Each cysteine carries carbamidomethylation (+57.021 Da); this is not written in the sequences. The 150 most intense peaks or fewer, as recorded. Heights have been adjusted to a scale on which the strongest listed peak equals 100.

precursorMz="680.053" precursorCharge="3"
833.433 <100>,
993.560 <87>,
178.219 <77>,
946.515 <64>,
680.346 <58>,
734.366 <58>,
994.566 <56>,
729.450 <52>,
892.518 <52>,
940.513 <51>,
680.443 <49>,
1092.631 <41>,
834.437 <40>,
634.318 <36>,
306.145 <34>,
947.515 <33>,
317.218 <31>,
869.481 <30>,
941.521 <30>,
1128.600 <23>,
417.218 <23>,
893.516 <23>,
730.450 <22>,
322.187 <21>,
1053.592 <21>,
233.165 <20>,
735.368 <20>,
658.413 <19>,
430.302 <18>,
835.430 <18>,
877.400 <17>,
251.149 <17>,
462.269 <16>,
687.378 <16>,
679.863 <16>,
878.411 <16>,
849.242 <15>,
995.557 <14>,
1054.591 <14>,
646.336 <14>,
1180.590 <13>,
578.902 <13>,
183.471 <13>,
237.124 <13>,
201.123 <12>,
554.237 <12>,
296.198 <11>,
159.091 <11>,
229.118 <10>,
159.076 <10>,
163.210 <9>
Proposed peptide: IHAPWEVLVTYAEVLGIK
P(correct): 99%
Runners-up: none
PTMs: none | Molecular formula: C98H152N22O25 | Calculated monoisotopic mass: 2037.1299 Da | Intensity explained: 54% | Bond coverage: 11 of 17 | Order taken from the database: I1-H2, P4-E6, E13-V14, G16-K18
Matched peaks:
833.43	b7
993.56	y9
946.52	b8
734.37	b6
994.57	y9 13C
729.45	y7
892.52	y8
1092.63	y10
834.44	b7 13C
947.52	b8 13C
317.22	y3
417.22	b7^2
893.52	y8 13C
730.45	y7 13C
322.19	b3
735.37	b6 13C
658.41	y6
430.30	y4
251.15	b2
201.12	internal VT
159.09	imm(W)
229.12	internal EV

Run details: Sample source (organism): Homo sapiens. Sample details: strain: HEK-293T; material: cells; genotype: Flag empty vector; treatment: anti-Flag immunoprecipitation; time: 48 h after transfection; extract: Flag M2-agarose pull-down, SDS-PAGE. Proteins were subjected to digestion with trypsin. Precursors were fragmented using HCD; instrument: Orbitrap Fusion Lumos.